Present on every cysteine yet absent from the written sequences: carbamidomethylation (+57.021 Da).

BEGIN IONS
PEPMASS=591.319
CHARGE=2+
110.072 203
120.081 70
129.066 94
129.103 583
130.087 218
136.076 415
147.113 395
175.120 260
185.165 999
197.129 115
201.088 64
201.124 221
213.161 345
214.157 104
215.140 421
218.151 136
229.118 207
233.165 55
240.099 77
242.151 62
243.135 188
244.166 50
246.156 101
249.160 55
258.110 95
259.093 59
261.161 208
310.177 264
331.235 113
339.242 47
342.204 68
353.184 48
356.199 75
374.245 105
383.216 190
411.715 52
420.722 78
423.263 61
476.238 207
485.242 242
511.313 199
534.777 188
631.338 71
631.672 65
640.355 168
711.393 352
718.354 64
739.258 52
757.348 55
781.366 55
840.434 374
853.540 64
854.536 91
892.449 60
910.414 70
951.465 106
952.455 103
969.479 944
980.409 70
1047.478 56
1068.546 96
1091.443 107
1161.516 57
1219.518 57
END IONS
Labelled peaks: 110.072 is imm H; 175.120 is y1; 185.165 is a2; 201.088 is internal EA; 201.124 is internal VE-CO; 213.161 is b2; 229.118 is internal VE; 246.156 is y2; 259.093 is internal EE; 342.204 is b3; 356.199 is y6^2+; 383.216 is y3; 411.715 is y7-H2O^2+; 420.722 is y7^2+; 476.238 is y8-H2O^2+; 485.242 is y8^2+; 511.313 is y4; 534.777 is y9^2+; 640.355 is y5; 711.393 is y6; 840.434 is y7; 951.465 is y8-H2O; 952.455 is y8-NH3; 969.479 is y8; 1068.546 is y9
Shortlist: {"LVEEAEKHAR": "confident"}
Modifications: none | Chemical formula: C50H84N16O17 | Monoisotopic mass: 1180.6200 Da | Explained intensity: 54% | Bonds covered: 9 of 9 | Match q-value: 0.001 | From protein: Laminin subunit alpha-3 (LAMA3, Q16787) | Residues: 2138-2147 | Species: Homo sapiens | Measured neutral mass: 1180.623 Da | Peptide ends: one end was not made by the enzyme | Order not fixed by the main ion series: none

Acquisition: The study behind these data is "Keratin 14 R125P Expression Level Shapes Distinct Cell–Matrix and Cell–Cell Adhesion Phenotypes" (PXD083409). Source organism: Homo sapiens. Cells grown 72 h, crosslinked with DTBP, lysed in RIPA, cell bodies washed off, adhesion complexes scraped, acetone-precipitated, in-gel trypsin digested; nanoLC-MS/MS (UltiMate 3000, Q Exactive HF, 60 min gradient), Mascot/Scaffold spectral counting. Sample details: material: integrin adhesion complexes from keratinocytes; time: 72 h culture; extract: DTBP-crosslinked integrin adhesion complex isolation, in-gel trypsin digestion. Enzyme used for proteolysis: trypsin. Data acquired on Q Exactive HF.